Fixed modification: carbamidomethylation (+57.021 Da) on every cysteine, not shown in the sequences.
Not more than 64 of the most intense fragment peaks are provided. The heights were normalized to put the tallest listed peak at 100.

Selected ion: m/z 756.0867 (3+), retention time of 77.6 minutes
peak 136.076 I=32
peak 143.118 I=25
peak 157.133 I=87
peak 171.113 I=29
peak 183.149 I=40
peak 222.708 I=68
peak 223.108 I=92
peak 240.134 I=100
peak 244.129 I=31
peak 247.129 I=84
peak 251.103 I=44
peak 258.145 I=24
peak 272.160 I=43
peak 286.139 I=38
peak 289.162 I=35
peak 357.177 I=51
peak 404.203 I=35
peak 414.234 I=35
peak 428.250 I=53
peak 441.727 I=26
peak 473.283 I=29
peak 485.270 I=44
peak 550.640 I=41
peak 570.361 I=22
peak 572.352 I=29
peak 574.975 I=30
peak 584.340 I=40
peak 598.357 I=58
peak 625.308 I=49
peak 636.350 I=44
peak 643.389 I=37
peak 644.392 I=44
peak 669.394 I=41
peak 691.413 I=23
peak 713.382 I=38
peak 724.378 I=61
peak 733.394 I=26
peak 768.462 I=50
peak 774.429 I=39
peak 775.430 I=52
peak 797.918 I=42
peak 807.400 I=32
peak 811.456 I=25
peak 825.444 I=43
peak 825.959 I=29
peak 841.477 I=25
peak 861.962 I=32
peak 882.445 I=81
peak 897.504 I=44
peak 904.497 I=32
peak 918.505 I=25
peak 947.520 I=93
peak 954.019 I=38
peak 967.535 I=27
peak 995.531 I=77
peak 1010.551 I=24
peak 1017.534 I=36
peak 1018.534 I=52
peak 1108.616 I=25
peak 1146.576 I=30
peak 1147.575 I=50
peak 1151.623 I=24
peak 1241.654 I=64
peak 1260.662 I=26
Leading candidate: ALKDGIAVEKPIYNHVTGLLD, probability 99%
Modified residues: none
Chemical formula: C103H168N26O31
Theoretical neutral mass: 2265.2369 Da
Cleavages seen: 10 of 20
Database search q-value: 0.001
Observed mass: 2265.238 Da
Order not shown by the fragments: A1-D4, P11-H15, V16-G18, L20-D21
Identified fragments: [(247.129, "y2"), (1241.654, "y11"), (428.250, "b4"), (485.270, "b5"), (598.357, "b6"), (669.394, "b7"), (768.462, "b8"), (897.504, "b9"), (825.444, "b15^2"), (954.019, "b18^2"), (1010.551, "b19^2"), (157.133, "a2"), (570.361, "a6"), (240.134, "int VTG-H2O"), (258.145, "int VTG"), (272.160, "int TGL"), (286.139, "int DGI"), (357.177, "int DGIA"), (414.234, "int LKDG"), (625.308, "int PIYNH"), (724.378, "int PIYNHV"), (136.076, "imm Y")]

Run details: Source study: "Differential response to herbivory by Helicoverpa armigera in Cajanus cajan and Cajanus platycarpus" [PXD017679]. Sample origin: Cajanus cajan. Recorded for this sample: material: leaf. The proteins were cleaved with trypsin. Instrument = Q Exactive HF.